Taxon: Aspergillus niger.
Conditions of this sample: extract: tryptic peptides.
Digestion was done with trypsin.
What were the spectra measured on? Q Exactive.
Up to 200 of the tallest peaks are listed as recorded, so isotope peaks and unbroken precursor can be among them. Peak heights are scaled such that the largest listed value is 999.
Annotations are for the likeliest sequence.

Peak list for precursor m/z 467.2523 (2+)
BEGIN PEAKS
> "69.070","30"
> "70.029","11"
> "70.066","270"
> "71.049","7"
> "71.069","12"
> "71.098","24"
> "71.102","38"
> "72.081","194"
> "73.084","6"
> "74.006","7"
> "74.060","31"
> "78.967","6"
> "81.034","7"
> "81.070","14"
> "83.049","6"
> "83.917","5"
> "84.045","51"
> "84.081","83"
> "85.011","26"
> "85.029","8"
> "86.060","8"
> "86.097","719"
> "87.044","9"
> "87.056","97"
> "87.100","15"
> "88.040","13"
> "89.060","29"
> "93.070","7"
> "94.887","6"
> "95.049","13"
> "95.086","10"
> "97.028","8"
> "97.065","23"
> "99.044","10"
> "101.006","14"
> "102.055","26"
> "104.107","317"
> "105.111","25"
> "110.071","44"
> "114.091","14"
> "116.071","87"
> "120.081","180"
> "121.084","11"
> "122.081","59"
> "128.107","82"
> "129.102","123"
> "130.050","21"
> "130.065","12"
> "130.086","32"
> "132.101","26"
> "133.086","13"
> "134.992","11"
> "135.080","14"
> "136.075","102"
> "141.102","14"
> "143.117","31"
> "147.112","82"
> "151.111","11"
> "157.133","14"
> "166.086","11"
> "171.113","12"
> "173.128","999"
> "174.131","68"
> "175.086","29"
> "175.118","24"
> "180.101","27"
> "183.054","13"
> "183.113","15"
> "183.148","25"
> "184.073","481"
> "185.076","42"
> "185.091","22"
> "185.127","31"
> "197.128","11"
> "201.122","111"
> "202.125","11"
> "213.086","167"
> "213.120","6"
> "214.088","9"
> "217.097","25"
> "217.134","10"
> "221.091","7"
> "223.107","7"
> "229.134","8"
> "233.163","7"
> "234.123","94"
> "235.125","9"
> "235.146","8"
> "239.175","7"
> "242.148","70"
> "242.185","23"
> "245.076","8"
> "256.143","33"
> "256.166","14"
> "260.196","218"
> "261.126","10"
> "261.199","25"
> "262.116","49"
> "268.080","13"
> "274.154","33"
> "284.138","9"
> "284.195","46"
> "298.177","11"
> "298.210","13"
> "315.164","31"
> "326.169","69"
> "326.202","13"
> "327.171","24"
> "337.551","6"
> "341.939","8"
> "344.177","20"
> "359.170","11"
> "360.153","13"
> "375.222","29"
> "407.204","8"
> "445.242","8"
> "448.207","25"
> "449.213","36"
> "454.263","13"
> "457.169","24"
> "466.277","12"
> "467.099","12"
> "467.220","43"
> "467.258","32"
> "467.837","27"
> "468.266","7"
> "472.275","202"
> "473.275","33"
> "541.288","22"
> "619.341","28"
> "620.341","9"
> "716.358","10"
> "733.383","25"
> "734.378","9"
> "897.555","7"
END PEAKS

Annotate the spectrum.
70.066: imm(P)
71.069: imm(P) iso1
84.081: imm(K-NH3)
86.097: imm(L/I)
87.056: imm(N)
87.100: imm(L/I) iso1
88.040: imm(D)
120.081: imm(F)
121.084: imm(F) iso1
129.102: y1-H2O+
130.086: y1-NH3+
147.112: y1+
173.128: a2+
174.131: a2+ iso1
183.113: b2-H2O+
185.091: int. PD-CO
201.122: b2+
202.125: b2+ iso1
213.086: int. PD
214.088: int. PD iso1
234.123: int. NF-CO
235.125: int. NF-CO iso1
242.185: y2-H2O+
260.196: y2+
261.199: y2+ iso1
262.116: int. NF
315.164: b3+
326.169: int. PDL
327.171: int. PDL iso1
359.170: int. NFP
360.153: int. FPD
375.222: y3+
454.263: y4-H2O+
472.275: y4+
473.275: y4+ iso1
619.341: y5+
620.341: y5+ iso1
716.358: y6-NH3+
733.383: y6+

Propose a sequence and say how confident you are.
SINFPDLK (0.99)

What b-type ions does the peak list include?
b2 and b3.